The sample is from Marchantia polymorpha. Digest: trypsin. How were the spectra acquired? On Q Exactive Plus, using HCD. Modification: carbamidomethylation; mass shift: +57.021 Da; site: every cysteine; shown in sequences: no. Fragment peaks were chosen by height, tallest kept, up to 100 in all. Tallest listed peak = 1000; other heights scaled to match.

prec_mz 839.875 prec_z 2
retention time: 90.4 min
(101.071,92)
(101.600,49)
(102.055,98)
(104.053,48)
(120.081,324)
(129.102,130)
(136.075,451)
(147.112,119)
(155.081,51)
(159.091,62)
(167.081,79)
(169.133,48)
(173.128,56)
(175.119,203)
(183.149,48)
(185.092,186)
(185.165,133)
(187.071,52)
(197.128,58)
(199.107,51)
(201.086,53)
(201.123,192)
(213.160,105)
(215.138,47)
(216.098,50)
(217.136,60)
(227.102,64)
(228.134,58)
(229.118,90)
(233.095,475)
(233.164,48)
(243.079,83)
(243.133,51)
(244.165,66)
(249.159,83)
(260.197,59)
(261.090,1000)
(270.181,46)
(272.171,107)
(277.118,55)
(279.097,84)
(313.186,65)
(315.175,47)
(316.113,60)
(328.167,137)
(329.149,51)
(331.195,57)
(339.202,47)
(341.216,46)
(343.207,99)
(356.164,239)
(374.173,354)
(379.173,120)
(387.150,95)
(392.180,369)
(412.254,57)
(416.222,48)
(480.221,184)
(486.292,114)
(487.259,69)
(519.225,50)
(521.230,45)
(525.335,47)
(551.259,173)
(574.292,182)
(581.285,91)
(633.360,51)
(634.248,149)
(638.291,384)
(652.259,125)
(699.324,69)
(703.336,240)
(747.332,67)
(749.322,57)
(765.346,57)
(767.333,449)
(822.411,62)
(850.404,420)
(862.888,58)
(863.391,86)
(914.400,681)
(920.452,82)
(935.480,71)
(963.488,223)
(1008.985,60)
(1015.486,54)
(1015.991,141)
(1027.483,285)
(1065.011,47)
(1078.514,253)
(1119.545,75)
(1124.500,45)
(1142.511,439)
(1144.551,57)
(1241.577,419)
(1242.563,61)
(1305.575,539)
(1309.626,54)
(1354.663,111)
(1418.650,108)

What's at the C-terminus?
Arginine, R.

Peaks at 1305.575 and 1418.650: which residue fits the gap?
Between the peaks lies a gap of 113.075, matching leucine or isoleucine (L/I), for which the residue mass is 113.084.

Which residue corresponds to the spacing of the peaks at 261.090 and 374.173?
It works out to 113.083, which fits leucine or isoleucine (L/I) (residue mass 113.084).

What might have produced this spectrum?
- EMIYDLFESATGM(+15.99)R, probability 99%

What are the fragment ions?
y1 175.119, y3 379.173, y4 480.221, y5 551.259, y6 638.291, y7 767.333, y8 914.400, y9 1027.483, y10 1142.511, y11 1305.575, y12 1418.650, b2 261.090, b3 374.173, b5 652.259, b6 765.346, y3-CH4SO 315.175, y4-CH4SO 416.222, y5-CH4SO 487.259, y6-CH4SO 574.292, y7-CH4SO 703.336, y7-H2O 749.322, y8-CH4SO 850.404, y9-CH4SO 963.488, y10-CH4SO 1078.514, y10-H2O 1124.500, y11-CH4SO 1241.577, y12-CH4SO 1354.663, b2-H2O 243.079, b3-H2O 356.164, b4-H2O 519.225, b5-H2O 634.248, b6-H2O 747.332, a1 102.055, a2 233.095, internal DL-CO 201.123, internal DL 229.118, internal FE 277.118, internal YD 279.097, internal IYD 392.180, immonium M 104.053, immonium F 120.081, immonium Y 136.075

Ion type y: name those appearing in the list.
y1, y3, y4, y5, y6, y7, y8, y9, y10, y11 and y12.